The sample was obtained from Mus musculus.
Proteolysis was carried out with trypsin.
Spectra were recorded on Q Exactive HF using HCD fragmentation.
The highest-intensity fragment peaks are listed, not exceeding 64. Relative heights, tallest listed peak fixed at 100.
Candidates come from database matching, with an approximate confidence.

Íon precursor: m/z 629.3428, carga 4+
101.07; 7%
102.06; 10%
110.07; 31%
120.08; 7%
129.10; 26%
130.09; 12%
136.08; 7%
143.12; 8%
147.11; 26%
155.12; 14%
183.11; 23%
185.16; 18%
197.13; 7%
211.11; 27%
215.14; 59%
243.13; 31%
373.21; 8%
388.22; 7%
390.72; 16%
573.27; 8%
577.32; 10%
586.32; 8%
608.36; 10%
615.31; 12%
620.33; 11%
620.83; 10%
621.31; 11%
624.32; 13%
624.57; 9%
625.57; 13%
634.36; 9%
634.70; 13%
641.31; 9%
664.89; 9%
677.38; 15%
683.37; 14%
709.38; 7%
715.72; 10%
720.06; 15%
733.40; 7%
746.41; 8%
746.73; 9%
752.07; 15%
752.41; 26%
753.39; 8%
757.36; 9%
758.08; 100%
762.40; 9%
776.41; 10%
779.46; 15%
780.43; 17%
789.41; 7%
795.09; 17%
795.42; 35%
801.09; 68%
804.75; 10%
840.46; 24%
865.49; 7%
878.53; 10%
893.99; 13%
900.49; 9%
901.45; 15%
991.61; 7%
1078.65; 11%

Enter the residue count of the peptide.
Residue count: 21.

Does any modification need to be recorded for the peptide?
Nope.

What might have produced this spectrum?
LENQETRVSEIHSLVHRLPEK
Match confidence: 0.99

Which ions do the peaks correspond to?
147.11: y1 +K, 373.21: y3 +PE, 779.46: y6 +HRL, 878.53: y7 +V, 991.61: y8 +L, 1078.65: y9 +S, 608.36: y10++ +H, 664.89: y11++ +I, 634.36: y16+++, 677.38: y17+++ +E, 720.06: y18+++ +Q, 758.08: y19+++ +N, 801.09: y20+++ +E, 243.13: b2 +LE, 129.10: y1-H2O, 130.09: y1-NH3, 215.14: a2, 101.07: imm. Q, 102.06: imm. E, 110.07: imm. H, 634.70: y16+++ M+1

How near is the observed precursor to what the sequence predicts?
The calculated value is m/z 629.3410, and the resulting error is +2.8 ppm.